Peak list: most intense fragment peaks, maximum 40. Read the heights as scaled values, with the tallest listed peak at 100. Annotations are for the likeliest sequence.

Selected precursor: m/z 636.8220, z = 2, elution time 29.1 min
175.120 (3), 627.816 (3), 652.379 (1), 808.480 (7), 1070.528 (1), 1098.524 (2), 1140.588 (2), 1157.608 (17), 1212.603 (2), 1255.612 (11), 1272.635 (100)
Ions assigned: 1272.635 (prec); 1157.608 (y(9)); 808.480 (y(6)); 627.816 (prec-H2O^2); 175.120 (y(1)); 1140.588 (y(9)-NH3); 1098.524 (b(9)); 1070.528 (a(9)); 652.379 (y(5))
Call: DSFDRKSVYR
Confidence: 90%
Modified residues: none | Error: +2.8 ppm | Matched intensity: 91% | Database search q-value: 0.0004 | Order not fixed by the main ion series: S2-D4, K6-Y9

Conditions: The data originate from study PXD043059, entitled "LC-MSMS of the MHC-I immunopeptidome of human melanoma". Taxonomy: Homo sapiens. Experimental condition: extract: MHC class I immunoprecipitated peptides. The workflow contained no protease digestion step. MS/MS acquired on orbitrap.